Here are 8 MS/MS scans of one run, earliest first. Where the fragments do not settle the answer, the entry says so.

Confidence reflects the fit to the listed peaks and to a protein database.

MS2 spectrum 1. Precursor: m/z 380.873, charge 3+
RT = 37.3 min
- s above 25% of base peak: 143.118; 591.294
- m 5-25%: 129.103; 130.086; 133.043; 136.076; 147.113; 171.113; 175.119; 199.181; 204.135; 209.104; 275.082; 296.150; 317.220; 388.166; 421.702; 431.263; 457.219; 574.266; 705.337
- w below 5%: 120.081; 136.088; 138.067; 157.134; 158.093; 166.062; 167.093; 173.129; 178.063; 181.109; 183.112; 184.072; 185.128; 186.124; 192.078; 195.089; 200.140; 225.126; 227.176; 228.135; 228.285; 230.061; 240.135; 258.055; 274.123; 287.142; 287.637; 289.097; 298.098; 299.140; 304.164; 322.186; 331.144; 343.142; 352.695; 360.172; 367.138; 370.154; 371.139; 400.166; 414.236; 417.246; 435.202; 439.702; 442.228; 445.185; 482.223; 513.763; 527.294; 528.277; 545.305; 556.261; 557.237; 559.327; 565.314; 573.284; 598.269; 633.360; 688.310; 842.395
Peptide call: LLAHC(cam)QLER selected as M+1 [0.99]
Mods: carbamidomethylation on C5; Calculated mass: 1138.5917 Da; Backbone bonds with an ion: 8 of 8; Precursor neutral mass: 1139.597 Da (M+1 peak)
Peak assignments: 175.119 is y1+ +R | 304.164 is y2+ +E | 417.246 is y3+ +L | 545.305 is y4+ +Q | 705.337 is y5+ +C(cam) | 842.395 is y6+ +H | 421.702 is y6++ | 457.219 is y7++ +A | 513.763 is y8++ +L | 227.176 is b2+ +LL | 158.093 is y1-NH3+ | 527.294 is y4-H2O+ | 528.277 is y4-NH3+ | 688.310 is y5-NH3+ | 199.181 is a2+ | 133.043 is C(cam) immonium

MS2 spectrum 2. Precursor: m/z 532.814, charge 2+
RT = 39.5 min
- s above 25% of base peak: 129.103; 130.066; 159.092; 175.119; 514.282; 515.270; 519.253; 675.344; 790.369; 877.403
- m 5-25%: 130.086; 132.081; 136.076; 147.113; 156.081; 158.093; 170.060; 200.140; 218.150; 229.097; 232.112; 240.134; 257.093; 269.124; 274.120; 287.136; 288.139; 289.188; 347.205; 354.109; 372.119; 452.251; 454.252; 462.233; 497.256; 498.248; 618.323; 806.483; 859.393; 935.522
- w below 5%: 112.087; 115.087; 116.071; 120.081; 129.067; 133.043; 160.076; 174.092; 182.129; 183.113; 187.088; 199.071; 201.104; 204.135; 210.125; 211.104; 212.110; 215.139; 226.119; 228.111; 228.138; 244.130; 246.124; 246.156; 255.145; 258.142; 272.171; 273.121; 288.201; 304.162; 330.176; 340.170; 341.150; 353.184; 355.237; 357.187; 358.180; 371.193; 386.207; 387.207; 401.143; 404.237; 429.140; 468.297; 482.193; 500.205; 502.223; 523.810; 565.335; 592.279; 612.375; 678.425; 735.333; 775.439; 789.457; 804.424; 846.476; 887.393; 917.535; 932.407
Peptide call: KEQLLYAAK selected as M+1 [0.90]
Mods: none; Calculated mass: 1062.6073 Da; Backbone bonds with an ion: 8 of 8; Protein: Choline/carnitine acyltransferase domain-containing protein (A0A8R2ASD8); Precursor neutral mass: 1063.613 Da (M+1 peak)
Peak assignments: 147.113 is y1+ +K | 218.150 is y2+ +A | 289.188 is y3+ +A | 452.251 is y4+ +Y | 565.335 is y5+ +L | 678.425 is y6+ +L | 806.483 is y7+ +Q | 935.522 is y8+ +E | 258.142 is b2+ +KE | 386.207 is b3+ +Q | 612.375 is b5+ +LL | 775.439 is b6+ +Y | 846.476 is b7+ +A | 129.103 is y1-H2O+ | 130.086 is y1-NH3+ | 200.140 is y2-H2O+ | 789.457 is y7-NH3+ | 240.134 is b2-H2O+ | 136.076 is Y immonium

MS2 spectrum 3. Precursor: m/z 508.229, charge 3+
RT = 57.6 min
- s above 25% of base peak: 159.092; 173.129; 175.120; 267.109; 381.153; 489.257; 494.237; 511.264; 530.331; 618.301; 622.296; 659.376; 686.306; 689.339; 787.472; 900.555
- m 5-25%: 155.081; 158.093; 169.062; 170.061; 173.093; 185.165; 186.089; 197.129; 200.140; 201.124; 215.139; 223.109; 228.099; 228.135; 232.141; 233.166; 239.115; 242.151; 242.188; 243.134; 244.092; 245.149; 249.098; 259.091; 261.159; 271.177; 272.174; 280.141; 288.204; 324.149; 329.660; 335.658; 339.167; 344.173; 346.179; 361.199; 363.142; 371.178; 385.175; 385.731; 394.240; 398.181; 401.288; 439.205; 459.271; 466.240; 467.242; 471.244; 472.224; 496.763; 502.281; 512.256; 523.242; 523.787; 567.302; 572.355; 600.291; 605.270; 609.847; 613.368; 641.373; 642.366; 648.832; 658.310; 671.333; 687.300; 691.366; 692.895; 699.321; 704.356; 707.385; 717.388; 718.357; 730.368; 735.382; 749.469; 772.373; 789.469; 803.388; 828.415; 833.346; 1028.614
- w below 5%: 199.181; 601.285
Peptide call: AAHWGYM(ox)AEQWR selected as M+1 [0.99]
Mods: oxidation on M7; Calculated mass: 1520.6619 Da; Backbone bonds with an ion: 8 of 11; Protein: Trehalase (P32358); Precursor neutral mass: 1521.665 Da (M+1 peak)
Peak assignments: 175.120 is y1+ +R | 361.199 is y2+ +W | 489.257 is y3+ +Q | 618.301 is y4+ +E | 689.339 is y5+ +A | 280.141 is b3+ +AAH | 523.242 is b5+ +WG | 686.306 is b6+ +Y | 833.346 is b7+ +M(ox) | 158.093 is y1-NH3+ | 344.173 is y2-NH3+ | 471.244 is y3-H2O+ | 600.291 is y4-H2O+ | 671.333 is y5-H2O+ | 772.373 is y6-CH4SO+ | 658.310 is a6+ | 159.092 is W immonium

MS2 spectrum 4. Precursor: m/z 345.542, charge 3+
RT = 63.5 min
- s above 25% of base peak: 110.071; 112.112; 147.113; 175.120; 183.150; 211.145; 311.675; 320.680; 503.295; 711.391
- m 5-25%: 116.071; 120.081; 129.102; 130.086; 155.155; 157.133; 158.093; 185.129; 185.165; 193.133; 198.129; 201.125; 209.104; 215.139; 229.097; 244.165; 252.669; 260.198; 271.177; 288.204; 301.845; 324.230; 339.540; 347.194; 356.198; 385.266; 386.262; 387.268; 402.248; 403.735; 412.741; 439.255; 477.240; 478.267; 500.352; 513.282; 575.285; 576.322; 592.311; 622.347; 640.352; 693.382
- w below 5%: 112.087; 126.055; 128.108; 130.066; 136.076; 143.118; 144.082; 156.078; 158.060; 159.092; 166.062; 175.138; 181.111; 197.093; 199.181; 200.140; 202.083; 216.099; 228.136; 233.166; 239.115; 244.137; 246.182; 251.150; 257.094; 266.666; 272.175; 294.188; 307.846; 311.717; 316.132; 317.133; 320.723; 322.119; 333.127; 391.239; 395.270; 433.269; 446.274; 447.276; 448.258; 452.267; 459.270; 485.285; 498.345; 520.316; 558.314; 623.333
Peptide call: (+26)-IALAHTNLR [0.90]
Mods: an acetaldehyde adduct on the N-terminus; Calculated mass: 1033.6033 Da; Backbone bonds with an ion: 8 of 8; Protein: Bifunctional purine biosynthesis protein ATIC (A0A8R2HNV9); Precursor neutral mass: 1033.604 Da
Peak assignments: 175.120 is y1+ +R | 288.204 is y2+ +L | 402.248 is y3+ +N | 503.295 is y4+ +T | 640.352 is y5+ +H | 320.680 is y5++ | 711.391 is y6+ +A | 356.198 is y6++ | 412.741 is y7++ +L | 448.258 is y8++ +A | 211.145 is b2+ +(+26)-IA | 324.230 is b3+ +L | 395.270 is b4+ +A | 266.666 is b5++ +H | 158.093 is y1-NH3+ | 271.177 is y2-NH3+ | 485.285 is y4-H2O+ | 622.347 is y5-H2O+ | 623.333 is y5-NH3+ | 311.675 is y5-H2O++ | 693.382 is y6-H2O+ | 347.194 is y6-H2O++ | 403.735 is y7-H2O++ | 439.255 is y8-H2O++ | 193.133 is b2-H2O+ | 112.112 is a1+ | 183.150 is a2+ | 339.540 is prec-H2O+++ | 157.133 is internal AL-CO | 181.111 is internal AH-CO | 185.129 is internal AL | 200.140 is internal NL-CO | 209.104 is internal AH | 216.099 is internal TN | 228.136 is internal NL | 239.115 is internal HT | 110.071 is H immonium | 112.087 is R-NH3 immonium

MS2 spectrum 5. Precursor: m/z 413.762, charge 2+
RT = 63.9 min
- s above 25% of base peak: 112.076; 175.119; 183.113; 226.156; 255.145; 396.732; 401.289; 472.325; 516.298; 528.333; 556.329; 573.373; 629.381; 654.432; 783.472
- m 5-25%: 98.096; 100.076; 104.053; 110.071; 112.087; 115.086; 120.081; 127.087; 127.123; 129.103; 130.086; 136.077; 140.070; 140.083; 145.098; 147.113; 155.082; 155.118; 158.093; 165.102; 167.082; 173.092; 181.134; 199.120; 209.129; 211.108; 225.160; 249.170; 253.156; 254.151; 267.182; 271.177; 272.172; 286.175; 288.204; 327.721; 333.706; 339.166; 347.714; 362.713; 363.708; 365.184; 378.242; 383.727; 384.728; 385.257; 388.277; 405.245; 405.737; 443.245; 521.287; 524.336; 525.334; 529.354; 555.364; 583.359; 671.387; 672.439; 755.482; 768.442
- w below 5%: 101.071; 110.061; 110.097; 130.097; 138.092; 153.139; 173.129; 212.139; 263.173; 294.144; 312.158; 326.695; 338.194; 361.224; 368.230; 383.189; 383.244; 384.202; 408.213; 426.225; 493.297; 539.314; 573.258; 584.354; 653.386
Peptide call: AT(-h2o)VTALLR [0.60] or ATVT(-h2o)ALLR [0.10]
The fragments leave the site open.
Precursor neutral mass: 825.509 Da
Peak assignments (first sequence): 175.119 is y1+ +R | 288.204 is y2+ +L | 401.289 is y3+ +L | 472.325 is y4+ +A | 573.373 is y5+ +T | 672.439 is y6+ +V | 755.482 is y7+ +T(-h2o) | 378.242 is y7++ | 155.082 is b2+ +AT(-h2o) | 254.151 is b3+ +V | 539.314 is b6+ +TAL | 158.093 is y1-NH3+ | 271.177 is y2-NH3+ | 555.364 is y5-H2O+ | 654.432 is y6-H2O+ | 327.721 is y6-H2O++ | 127.087 is a2+ | 226.156 is a3+ | 405.245 is prec-NH3++ | 286.175 is internal TAL | 112.087 is R-NH3 immonium

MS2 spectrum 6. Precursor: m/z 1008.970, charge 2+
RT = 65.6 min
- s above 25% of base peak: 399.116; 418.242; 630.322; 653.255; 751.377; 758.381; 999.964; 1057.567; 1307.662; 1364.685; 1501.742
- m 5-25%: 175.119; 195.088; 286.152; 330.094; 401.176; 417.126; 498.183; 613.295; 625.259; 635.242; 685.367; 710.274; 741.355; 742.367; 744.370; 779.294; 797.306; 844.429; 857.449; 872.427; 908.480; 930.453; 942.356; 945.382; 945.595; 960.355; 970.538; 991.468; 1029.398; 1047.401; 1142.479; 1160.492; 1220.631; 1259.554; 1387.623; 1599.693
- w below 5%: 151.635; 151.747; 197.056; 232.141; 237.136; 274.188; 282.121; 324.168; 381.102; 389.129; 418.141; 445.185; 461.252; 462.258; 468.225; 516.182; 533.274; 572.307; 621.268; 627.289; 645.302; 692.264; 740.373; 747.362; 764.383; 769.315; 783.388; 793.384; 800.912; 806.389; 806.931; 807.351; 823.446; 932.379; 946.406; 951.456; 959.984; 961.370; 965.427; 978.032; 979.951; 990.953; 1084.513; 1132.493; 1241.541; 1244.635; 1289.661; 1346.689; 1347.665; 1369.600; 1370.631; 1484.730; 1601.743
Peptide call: (ac)-DGDSVHGSYSLVQPDGSVR [0.80]
Precursor neutral mass: 2015.925 Da
Peak assignments: 175.119 is y1+ +R | 274.188 is y2+ +V | 418.242 is y4+ +GS | 533.274 is y5+ +D | 630.322 is y6+ +P | 758.381 is y7+ +Q | 857.449 is y8+ +V | 970.538 is y9+ +L | 1057.567 is y10+ +S | 1220.631 is y11+ +Y | 1307.662 is y12+ +S | 1364.685 is y13+ +G | 1501.742 is y14+ +H | 751.377 is y14++ | 800.912 is y15++ +V | 844.429 is y16++ +S | 930.453 is y18++ +GD | 330.094 is b3+ +(ac)-DGD | 417.126 is b4+ +S | 653.255 is b6+ +VH | 710.274 is b7+ +G | 797.306 is b8+ +S | 1047.401 is b10+ +YS | 1160.492 is b11+ +L | 1259.554 is b12+ +V | 1387.623 is b13+ +Q | 1599.693 is b15+ +PD | 613.295 is y6-NH3+ | 740.373 is y7-H2O+ | 741.355 is y7-NH3+ | 1289.661 is y12-H2O+ | 1347.665 is y13-NH3+ | 1484.730 is y14-NH3+ | 742.367 is y14-H2O++ | 197.056 is b2-H2O+ | 399.116 is b4-H2O+ | 498.183 is b5-H2O+ | 635.242 is b6-H2O+ | 692.264 is b7-H2O+ | 779.294 is b8-H2O+ | 942.356 is b9-H2O+ | 1029.398 is b10-H2O+ | 1142.479 is b11-H2O+ | 1241.541 is b12-H2O+ | 1369.600 is b13-H2O+ | 389.129 is a4+ | 625.259 is a6+ | 769.315 is a8+ | 1132.493 is a11+ | 999.964 is prec-H2O++ | 195.088 is internal HG | 237.136 is internal VH | 282.121 is internal HGS | 324.168 is internal SVH | 445.185 is internal HGSY

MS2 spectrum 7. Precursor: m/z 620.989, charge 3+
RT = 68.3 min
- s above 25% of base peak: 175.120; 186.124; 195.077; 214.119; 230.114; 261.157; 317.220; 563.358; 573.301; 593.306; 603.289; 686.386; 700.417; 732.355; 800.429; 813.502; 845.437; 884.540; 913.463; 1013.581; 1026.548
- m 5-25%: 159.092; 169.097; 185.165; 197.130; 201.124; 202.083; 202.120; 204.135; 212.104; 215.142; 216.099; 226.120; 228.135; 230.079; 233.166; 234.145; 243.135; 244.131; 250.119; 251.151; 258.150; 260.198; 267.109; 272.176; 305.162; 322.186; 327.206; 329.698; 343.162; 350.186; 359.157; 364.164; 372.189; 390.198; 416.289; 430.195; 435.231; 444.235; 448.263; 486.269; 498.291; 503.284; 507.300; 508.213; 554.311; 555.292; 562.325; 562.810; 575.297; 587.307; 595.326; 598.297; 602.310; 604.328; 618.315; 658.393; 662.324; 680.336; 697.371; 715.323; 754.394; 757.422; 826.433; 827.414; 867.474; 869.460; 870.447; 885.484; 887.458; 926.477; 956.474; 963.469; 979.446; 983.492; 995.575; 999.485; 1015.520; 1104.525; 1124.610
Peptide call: TRIDSLNSQLNDLENK selected as M+1 [0.99]
Mods: none; Calculated mass: 1858.9385 Da; Backbone bonds with an ion: 12 of 15; Protein: Lamin Dm0 (101743323, A0A8R1WPW6); Precursor neutral mass: 1859.945 Da (M+1 peak)
Peak assignments: 261.157 is y2+ +NK | 390.198 is y3+ +E | 503.284 is y4+ +L | 618.315 is y5+ +D | 732.355 is y6+ +N | 845.437 is y7+ +L | 186.124 is b3++ +TRI | 486.269 is b4+ +D | 573.301 is b5+ +S | 686.386 is b6+ +L | 800.429 is b7+ +N | 887.458 is b8+ +S | 444.235 is b8++ | 1015.520 is b9+ +Q | 244.131 is y2-NH3+ | 372.189 is y3-H2O+ | 715.323 is y6-NH3+ | 956.474 is y8-NH3+ | 555.292 is b5-H2O+ | 435.231 is b8-H2O++ | 658.393 is a6+ | 343.162 is internal LND | 430.195 is internal DSLN

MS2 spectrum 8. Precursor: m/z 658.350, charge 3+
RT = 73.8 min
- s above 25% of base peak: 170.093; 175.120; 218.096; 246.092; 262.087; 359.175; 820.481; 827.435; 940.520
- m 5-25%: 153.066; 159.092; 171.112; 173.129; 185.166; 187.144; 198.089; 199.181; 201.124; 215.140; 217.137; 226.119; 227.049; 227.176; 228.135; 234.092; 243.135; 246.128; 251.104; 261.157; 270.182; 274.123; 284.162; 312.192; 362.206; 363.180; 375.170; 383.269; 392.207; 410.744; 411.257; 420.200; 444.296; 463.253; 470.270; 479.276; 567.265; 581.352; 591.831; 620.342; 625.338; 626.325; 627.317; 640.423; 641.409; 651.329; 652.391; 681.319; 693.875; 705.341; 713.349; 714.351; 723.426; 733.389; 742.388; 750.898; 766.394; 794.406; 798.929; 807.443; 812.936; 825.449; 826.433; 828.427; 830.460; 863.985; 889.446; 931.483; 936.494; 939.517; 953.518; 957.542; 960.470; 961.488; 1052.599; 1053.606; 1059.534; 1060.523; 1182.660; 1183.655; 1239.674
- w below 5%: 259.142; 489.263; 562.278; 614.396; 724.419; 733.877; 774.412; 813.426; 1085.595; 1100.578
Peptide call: NMILNFGPQHPAAHGVLR selected as M+1 [0.99]
Mods: none; Calculated mass: 1971.0261 Da; Backbone bonds with an ion: 14 of 17; Protein: Complex I-49kD (732900, Q1HQ80); Precursor neutral mass: 1972.028 Da (M+1 peak)
Peak assignments: 175.120 is y1+ +R | 444.296 is y4+ +GVL | 581.352 is y5+ +H | 652.391 is y6+ +A | 723.426 is y7+ +A | 820.481 is y8+ +P | 410.744 is y8++ | 957.542 is y9+ +H | 479.276 is y9++ | 1085.595 is y10+ +Q | 1182.660 is y11+ +P | 591.831 is y11++ | 1239.674 is y12+ +G | 620.342 is y12++ | 693.875 is y13++ +F | 750.898 is y14++ +N | 807.443 is y15++ +L | 863.985 is y16++ +I | 246.092 is b2+ +NM | 359.175 is b3+ +I | 940.520 is y9-NH3+ | 742.388 is y14-NH3++ | 798.929 is y15-NH3++ | 218.096 is a2+ | 199.181 is internal IL-CO | 226.119 is internal PQ | 227.176 is internal IL | 228.135 is internal LN | 270.182 is internal GVL | 363.180 is internal PQH | 420.200 is internal GPQH | 1183.655 is y11+ M+1

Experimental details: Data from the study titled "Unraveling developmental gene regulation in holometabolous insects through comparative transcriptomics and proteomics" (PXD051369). Sampled organism(s): Bombyx mori. Sample details: material: whole animal; time: pupa, day 3 post-pupation; stage: pupa. Digestion: trypsin. Spectra were acquired by HCD fragmentation; the instrument was Orbitrap Exploris 480.